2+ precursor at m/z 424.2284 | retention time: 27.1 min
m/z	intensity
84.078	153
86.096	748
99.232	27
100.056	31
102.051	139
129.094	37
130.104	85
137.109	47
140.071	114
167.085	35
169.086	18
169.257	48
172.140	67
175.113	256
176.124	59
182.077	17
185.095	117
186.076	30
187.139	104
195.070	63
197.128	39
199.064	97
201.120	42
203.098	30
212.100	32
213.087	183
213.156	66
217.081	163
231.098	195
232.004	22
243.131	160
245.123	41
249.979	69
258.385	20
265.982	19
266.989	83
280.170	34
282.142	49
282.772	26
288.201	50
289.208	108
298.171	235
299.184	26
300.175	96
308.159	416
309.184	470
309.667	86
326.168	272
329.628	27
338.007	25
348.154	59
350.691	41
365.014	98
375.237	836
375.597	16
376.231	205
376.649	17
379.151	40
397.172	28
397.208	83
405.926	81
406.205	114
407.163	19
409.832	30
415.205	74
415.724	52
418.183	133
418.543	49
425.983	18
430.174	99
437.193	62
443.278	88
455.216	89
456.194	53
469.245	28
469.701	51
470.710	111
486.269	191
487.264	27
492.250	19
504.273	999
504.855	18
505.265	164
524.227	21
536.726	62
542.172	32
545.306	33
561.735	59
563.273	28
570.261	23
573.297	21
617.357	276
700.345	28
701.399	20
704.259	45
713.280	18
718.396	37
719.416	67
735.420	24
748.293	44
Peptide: ETIESIR, fairly high
Mods: none
Calculated monoisotopic mass: 846.4447 Da
Precursor mass error: -2.9 ppm
Explained intensity: 48%
Cleavages seen: 5 of 6
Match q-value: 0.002
Organism: Haloferax mediterranei
Residues the ladder does not order: I6-R7
Marked peaks: 288.20: y2 +IR, 375.24: y3 +S, 504.27: y4 +E, 617.36: y5 +I, 309.18: y5++, 718.40: y6 +T, 231.10: b2 +ET, 486.27: y4-H2O, 300.18: y5-H2O++, 213.09: b2-H2O, 326.17: b3-H2O, 455.22: b4-H2O, 203.10: a2, 415.72: parent-NH3++, 201.12: int SI, 217.08: int ES, 243.13: int IE, 86.10: imm. L/I

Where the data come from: The biological material was derived from Haloferax mediterranei ATCC 33500. Experimental condition: strain: R-4 (ATCC 33500); material: membrane fraction (detergent micelles); genotype: wild type; treatment: anaerobic with 50 mM nitrate (denitrifying); time: 6 days anaerobic incubation; medium: 20% salt water with 0.5% yeast extract; extract: Triton X-100 solubilised membrane proteins; method: reversed-phase peptide LC, positive ESI QTOF, Auto MS/MS. The protein sample was treated with trypsin for digestion. Method used for fragmentation: CID.